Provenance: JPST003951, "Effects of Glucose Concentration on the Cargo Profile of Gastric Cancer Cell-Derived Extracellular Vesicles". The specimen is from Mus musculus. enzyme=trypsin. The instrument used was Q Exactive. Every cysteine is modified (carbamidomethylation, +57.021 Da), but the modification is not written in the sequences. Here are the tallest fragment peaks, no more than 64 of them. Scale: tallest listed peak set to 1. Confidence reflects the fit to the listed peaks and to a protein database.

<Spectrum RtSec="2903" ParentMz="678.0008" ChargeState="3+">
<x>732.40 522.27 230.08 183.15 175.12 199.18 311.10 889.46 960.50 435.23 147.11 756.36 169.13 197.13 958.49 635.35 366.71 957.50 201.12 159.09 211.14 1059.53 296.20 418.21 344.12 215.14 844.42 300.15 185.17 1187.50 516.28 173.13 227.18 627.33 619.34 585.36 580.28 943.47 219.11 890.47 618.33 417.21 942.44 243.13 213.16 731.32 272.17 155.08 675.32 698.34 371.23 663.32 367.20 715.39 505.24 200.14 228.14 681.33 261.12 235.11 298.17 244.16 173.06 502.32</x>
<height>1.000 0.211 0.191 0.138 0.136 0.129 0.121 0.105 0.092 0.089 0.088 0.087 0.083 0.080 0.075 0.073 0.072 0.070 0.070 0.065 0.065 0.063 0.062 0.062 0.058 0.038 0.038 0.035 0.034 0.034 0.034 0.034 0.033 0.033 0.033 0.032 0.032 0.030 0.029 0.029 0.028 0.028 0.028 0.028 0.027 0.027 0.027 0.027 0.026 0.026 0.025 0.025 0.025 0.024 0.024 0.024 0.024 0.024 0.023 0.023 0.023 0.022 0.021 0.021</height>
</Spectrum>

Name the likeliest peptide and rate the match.
YM(+15.99)IGVTYGGDNIPLSPYR
Conf.: 99%
Competing matches: nothing close

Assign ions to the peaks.
m/z 732.40: y6
m/z 522.27: y4
m/z 183.15: IP-CO internal
m/z 175.12: y1
m/z 311.10: b2
m/z 435.23: y3
m/z 635.35: y5
m/z 366.71: y6^2
m/z 201.12: VT internal
m/z 211.14: IP internal
m/z 418.21: y3-NH3
m/z 344.12: GGDN internal
m/z 1187.50: b11
m/z 516.28: b5-CH4SO
m/z 173.13: VT-CO internal
m/z 580.28: b5
m/z 618.33: y5-NH3
m/z 417.21: b4-CH4SO
m/z 371.23: IGVT internal
m/z 663.32: b6-H2O
m/z 505.24: y4-NH3
m/z 200.14: NI-CO internal
m/z 228.14: NI internal
m/z 681.33: b6
m/z 261.12: M(+15.99)I internal
m/z 298.17: PLS internal
m/z 173.06: GD internal

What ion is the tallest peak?
The ion observed at m/z 732.40 is y6. It represents the last 6 residues (PLSPYR), charge 1+.

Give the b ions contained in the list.
b2, b5, b6 and b11.

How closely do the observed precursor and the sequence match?
Error +1.7 ppm vs. calculated m/z 677.9997.

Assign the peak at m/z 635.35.
That peak, m/z 635.35, is y5: the last 5 residues (LSPYR), charge 1+.